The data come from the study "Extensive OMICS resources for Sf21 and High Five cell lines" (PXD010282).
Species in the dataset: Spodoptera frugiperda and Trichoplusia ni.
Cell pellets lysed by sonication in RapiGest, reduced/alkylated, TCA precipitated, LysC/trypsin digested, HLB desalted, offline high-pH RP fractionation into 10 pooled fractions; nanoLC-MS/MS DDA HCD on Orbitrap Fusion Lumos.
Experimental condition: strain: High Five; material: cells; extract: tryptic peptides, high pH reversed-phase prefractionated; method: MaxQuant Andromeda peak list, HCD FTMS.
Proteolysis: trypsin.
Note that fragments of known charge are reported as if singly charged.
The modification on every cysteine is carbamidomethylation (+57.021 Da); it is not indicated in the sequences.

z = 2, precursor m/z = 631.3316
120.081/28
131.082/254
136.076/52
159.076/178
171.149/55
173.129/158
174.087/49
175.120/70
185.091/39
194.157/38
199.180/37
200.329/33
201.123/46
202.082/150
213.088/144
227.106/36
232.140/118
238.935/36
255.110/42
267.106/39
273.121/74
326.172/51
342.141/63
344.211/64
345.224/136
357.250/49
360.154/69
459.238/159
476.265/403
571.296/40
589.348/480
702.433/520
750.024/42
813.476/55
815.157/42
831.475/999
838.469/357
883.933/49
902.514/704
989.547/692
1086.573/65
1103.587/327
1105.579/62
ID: SANSAELIMLGR (confidence 0.99)
Formula: C52H92N16O18S
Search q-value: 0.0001
Protein's organism: Trichoplusia ni
Observed mass: 1260.649 Da
Stretches of unproven order: S1-A2
Assignments: [(175.12, "y(1)+"), (232.14, "y(2)+"), (345.22, "y(3)+"), (476.27, "y(4)+"), (589.35, "y(5)+"), (702.43, "y(6)+"), (831.48, "y(7)+"), (902.51, "y(8)+"), (989.55, "y(9)+"), (1103.59, "y(10)+"), (159.08, "b(2)+"), (273.12, "b(3)+"), (360.15, "b(4)+"), (459.24, "y(4)-NH3+"), (1086.57, "y(10)-NH3+"), (255.11, "b(3)-H2O+"), (342.14, "b(4)-H2O+"), (131.08, "a(2)+"), (174.09, "NS-CO internal"), (202.08, "NS internal")]